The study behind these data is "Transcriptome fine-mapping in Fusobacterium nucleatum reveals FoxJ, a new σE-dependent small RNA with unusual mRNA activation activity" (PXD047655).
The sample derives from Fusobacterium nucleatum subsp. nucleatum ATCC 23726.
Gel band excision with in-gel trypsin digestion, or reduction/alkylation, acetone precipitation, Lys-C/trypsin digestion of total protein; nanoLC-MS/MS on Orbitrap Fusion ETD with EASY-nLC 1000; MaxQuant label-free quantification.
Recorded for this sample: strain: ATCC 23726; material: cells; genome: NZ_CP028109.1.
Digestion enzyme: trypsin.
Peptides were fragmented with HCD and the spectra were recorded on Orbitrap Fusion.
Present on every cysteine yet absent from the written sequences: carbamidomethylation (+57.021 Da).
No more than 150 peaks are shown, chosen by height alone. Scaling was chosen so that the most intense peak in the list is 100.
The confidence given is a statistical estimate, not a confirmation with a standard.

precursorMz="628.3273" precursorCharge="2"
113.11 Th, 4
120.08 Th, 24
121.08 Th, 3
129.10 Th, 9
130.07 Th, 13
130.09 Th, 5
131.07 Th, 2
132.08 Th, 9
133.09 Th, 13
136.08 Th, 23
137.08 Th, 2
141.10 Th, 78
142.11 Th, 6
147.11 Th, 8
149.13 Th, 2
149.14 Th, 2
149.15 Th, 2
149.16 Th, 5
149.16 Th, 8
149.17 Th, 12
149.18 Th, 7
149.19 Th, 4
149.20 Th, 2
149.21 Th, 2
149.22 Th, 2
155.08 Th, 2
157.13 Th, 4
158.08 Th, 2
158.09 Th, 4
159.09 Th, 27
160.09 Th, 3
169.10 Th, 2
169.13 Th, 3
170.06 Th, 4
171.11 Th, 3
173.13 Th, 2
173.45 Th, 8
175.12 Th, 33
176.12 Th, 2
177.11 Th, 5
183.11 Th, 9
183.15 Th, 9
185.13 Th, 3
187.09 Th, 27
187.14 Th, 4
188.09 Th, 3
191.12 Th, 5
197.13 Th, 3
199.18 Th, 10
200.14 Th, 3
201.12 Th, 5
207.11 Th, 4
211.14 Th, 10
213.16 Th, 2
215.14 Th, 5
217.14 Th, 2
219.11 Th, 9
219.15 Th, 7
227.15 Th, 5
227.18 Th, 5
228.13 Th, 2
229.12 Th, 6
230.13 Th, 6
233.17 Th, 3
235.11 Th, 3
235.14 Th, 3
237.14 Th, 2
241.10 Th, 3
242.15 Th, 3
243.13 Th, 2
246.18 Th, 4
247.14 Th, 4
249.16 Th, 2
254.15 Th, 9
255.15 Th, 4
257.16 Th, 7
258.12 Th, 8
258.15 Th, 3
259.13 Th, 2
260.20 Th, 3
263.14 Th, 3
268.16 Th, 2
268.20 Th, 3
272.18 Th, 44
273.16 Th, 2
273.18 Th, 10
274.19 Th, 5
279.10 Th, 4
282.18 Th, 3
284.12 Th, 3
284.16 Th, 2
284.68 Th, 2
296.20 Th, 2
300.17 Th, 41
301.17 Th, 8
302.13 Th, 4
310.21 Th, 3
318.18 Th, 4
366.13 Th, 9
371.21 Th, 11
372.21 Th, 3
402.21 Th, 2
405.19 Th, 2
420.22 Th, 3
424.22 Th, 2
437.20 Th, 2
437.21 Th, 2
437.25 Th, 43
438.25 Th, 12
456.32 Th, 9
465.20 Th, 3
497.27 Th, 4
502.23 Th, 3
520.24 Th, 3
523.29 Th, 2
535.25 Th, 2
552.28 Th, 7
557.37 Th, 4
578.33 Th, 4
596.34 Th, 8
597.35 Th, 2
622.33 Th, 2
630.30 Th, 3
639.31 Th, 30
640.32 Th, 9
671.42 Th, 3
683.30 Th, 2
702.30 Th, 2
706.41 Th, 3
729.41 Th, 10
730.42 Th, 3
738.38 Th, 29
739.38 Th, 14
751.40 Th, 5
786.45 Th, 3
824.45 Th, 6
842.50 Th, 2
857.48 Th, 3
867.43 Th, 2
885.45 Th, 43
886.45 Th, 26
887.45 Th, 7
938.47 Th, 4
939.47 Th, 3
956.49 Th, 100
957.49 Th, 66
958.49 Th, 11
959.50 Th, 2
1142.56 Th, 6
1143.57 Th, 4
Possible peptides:
1) LWAFVSDYVR [very strong]
Mods: none | Formula: C61H86N14O15 | Calculated mass: 1254.6397 Da | Precursor error: +0.3 ppm | Explained intensity: 60% | Backbone bonds with an ion: 9 of 9 | From protein: Glycosyltransferase (HMPREF0397_0555, D5RBH0) | Location: 63-72 | Protein's organism: Fusobacterium nucleatum | Measured neutral mass: 1254.640 Da | Residues the ladder does not order: none
Fragment matches: y1 175.12; y2 274.19; y3 437.25; y4 552.28; y5 639.31; y6 738.38; y7 885.45; y8 956.49; y9 1142.56; b2 300.17; b3 371.21; y1-NH3 158.09; y2-NH3 257.16; y3-NH3 420.22; y4-NH3 535.25; y7-H2O 867.43; y8-H2O 938.47; a2 272.18; AF-CO internal 191.12; AF internal 219.11; FV-CO internal 219.15; WA-CO internal 230.13; YV-CO internal 235.14; FV internal 247.14; WA internal 258.12; YV internal 263.14; DY internal 279.10; VSD-H2O internal 284.12; VSD internal 302.13; AFV internal 318.18; SDY internal 366.13; WAF internal 405.19; VSDY internal 465.20; imm. F 120.08; imm. Y 136.08; imm. W 159.09; imm. F+i 121.08; imm. Y+i 137.08; imm. W+i 160.09; y1+i 176.12; WA internal+i 259.13; a2+i 273.18; b2+i 301.17; b3+i 372.21; y3+i 438.25; y5+i 640.32; y6+i 739.38; y7+i 886.45; y7+2i 887.45; y8-H2O+i 939.47; y8+i 957.49; y8+2i 958.49; y8+3i 959.50; y9+i 1143.57